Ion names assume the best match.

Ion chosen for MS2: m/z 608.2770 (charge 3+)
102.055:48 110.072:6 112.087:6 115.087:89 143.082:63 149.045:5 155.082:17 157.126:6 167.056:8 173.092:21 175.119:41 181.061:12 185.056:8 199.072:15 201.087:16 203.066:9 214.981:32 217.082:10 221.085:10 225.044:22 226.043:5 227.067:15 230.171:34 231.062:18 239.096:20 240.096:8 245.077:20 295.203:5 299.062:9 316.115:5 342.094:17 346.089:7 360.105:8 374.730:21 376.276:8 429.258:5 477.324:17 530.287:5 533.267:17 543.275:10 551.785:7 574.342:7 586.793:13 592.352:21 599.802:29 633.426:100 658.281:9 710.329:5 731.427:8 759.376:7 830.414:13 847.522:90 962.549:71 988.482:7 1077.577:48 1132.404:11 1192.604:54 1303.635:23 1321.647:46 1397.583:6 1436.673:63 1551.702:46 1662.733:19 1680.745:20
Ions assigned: nothing assigned
Ranked matches: unassigned

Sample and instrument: The sample derives from Homo sapiens. Sample details: strain: iPSC line with NKX2-1 GFP and SFTPC tdTomato reporters; material: iPSC-derived alveolar epithelial type 2 cells; genotype: doxycycline-inducible KRAS G12D in AAVS1; extract: whole proteome; tmt mix: doxycycline vs vehicle. Proteins were cut into peptides with trypsin. The instrument in this experiment was Q Exactive HF-X. The peak lists were processed by MaxQuant, which moves fragments of known charge to their 1+ m/z.